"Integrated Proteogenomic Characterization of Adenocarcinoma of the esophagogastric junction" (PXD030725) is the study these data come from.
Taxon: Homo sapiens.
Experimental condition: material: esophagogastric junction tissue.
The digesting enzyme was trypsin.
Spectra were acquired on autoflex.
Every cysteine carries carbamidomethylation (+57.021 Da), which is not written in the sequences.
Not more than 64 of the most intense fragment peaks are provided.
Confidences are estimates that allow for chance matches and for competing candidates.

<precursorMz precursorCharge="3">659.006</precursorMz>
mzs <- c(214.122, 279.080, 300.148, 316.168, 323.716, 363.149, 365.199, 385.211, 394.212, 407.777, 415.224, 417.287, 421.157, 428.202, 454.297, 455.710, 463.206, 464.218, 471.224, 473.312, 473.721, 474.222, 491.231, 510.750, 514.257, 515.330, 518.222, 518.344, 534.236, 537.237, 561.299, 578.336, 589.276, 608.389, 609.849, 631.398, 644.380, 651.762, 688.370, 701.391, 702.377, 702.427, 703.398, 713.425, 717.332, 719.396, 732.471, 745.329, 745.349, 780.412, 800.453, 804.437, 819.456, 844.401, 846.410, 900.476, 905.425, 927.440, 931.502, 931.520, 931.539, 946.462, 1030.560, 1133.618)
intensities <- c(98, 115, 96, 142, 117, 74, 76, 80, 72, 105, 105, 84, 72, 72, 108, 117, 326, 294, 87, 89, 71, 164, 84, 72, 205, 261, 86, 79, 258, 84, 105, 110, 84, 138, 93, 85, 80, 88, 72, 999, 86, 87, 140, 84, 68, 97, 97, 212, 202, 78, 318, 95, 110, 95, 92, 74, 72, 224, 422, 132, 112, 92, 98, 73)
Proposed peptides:
1) MM(+15.99)AIAPNVTVMVGELVGAR: 50%
2) M(+15.99)MAIAPNVTVMVGELVGAR: 50%
The peaks do not settle the modification site.
Protein: Nucleolar protein 58 (NOP58, Q9Y2X3)
Species: Homo sapiens
Neutral mass: 1973.996 Da
Assigned peaks for the leading candidate: {"y5+": 515.330, "y6+": 644.380, "y7+": 701.391, "y8+": 800.453, "y9+": 931.502, "y10+": 1030.560, "b2+": 279.080, "b4+": 463.206, "b5+": 534.236, "b7+": 745.329, "b8+": 844.401, "y4-NH3+": 385.211, "y16-H2O++": 804.437, "b9-H2O+": 927.440}